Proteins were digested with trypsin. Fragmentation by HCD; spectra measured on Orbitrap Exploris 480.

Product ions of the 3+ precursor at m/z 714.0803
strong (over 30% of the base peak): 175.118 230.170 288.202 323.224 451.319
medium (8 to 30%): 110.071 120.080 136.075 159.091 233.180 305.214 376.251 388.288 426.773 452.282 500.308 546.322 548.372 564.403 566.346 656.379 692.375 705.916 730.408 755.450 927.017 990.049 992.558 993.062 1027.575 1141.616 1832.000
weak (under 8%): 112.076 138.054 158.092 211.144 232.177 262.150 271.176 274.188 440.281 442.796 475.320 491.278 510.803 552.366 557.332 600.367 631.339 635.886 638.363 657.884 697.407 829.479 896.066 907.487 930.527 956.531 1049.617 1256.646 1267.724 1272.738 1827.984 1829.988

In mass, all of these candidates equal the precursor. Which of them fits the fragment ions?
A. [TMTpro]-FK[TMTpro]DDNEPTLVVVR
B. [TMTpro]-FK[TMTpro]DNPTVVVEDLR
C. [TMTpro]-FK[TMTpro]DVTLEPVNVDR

Candidate B. Matches among the b and y ions: 7 for A, 17 for B and 7 for C.

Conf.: secure
Annotated peaks: y2 288.202, y1 175.118, Imm-F 120.080, intact tag 305.214, y10 1141.616, y9 1027.575, b3++ 500.308, b8++ 755.450, y6 730.408, b6++ 656.379, b7++ 705.916, b11++ 927.017, b1 452.282, y7 829.479, b4++ 557.332, y5 631.339, y8 930.527, y1-NH3 158.092, y2-NH3 271.176, b7-NH3++ 697.407, b2++ 442.796, y11 1256.646